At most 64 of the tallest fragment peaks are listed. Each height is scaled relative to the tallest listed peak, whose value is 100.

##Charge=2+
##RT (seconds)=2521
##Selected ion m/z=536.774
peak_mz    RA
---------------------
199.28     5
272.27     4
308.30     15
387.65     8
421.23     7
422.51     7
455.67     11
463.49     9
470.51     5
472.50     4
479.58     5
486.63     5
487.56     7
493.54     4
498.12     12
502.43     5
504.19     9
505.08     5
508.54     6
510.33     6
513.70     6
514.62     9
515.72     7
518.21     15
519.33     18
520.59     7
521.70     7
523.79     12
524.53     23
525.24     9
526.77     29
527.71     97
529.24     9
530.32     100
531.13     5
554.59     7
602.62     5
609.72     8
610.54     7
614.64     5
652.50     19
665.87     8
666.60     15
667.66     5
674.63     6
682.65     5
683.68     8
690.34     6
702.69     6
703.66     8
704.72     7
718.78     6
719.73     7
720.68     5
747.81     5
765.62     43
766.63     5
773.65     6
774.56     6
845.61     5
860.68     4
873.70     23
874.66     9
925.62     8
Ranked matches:
#1 FC[Carbamidomethyl]IQEIEK[Label:13C(6)]	probable
Chemical formula: C41[13C]6H75N11O15S
Intensity explained: 29%
Bonds covered: 4 of 7
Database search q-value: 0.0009
Protein's organism: Homo sapiens
Precursor neutral mass: 1071.533 Da
Order not shown by the fragments: E5-K8
Labelled peaks: 524.53 -> y4+; 652.50 -> y5+; 765.62 -> y6+; 925.62 -> y7+; 463.49 -> y7++; 308.30 -> b2+; 527.71 -> precursor-H2O++; 766.63 -> y6+ isotope

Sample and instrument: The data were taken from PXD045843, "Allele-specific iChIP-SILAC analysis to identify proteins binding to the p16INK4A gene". Sample source (organism): Homo sapiens. Recorded for this sample: strain: HCT116; material: cells; treatment: anti-FLAG immunoprecipitation (iChIP of p16INK4A locus). Proteins were cut into peptides with trypsin. These are CID spectra acquired on LTQ Orbitrap Velos. Fragments were measured at unit resolution, so match them within 0.5 m/z.